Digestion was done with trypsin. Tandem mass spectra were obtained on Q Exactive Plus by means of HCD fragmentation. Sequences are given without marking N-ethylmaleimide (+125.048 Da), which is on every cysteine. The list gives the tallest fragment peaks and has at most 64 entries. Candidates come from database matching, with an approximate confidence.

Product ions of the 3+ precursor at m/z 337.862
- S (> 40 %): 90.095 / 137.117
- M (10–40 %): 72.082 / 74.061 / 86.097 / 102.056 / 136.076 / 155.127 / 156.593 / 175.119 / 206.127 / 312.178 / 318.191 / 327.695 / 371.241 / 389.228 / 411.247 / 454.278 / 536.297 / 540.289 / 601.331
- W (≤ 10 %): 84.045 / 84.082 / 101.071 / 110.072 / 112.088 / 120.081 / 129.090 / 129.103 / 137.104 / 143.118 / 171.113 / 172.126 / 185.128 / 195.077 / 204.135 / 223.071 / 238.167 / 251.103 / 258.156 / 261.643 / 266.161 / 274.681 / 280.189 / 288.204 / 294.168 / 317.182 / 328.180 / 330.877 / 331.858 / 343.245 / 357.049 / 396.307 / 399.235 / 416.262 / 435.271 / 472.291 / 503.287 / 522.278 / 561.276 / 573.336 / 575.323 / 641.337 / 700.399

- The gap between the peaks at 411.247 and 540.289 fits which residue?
  It works out to 129.042, which fits glutamate (E) (residue mass 129.043).

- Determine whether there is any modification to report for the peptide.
  No, nothing to report.

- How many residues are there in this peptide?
  It contains 8 residues.

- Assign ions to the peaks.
  * 175.119 = y1
* 312.178 = y2
* 156.593 = y2²⁺
* 411.247 = y3
* 206.127 = y3²⁺
* 540.289 = y4
* 641.337 = y5
* 258.156 = b2
* 371.241 = b3
* 472.291 = b4
* 601.331 = b5
* 700.399 = b6
* 294.168 = y2-H2O
* 522.278 = y4-H2O
* 261.643 = y4-H2O²⁺
* 454.278 = b4-H2O
* 343.245 = a3
* 573.336 = a5
* 331.858 = p-H2O³⁺
* 72.082 = imm(V)
* 74.061 = imm(T)
* 84.045 = imm(E-H2O)
* 86.097 = imm(L/I)
* 102.056 = imm(E)
* 110.072 = imm(H)
* 112.088 = imm(R-NH3)

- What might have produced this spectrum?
  RTLTEVHR
Match confidence: confident, 99%
Runners-up: nothing close

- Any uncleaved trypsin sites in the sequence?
  The number of missed sites is 1: after R1.

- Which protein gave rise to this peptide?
  Glutathione synthetase (Gss2, Q86B44), residues 315 to 322 (not unique: other genes encoding it, 2).

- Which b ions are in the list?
  b2, b3, b4, b5 and b6.

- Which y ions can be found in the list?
  y1, y2, y3, y4 and y5.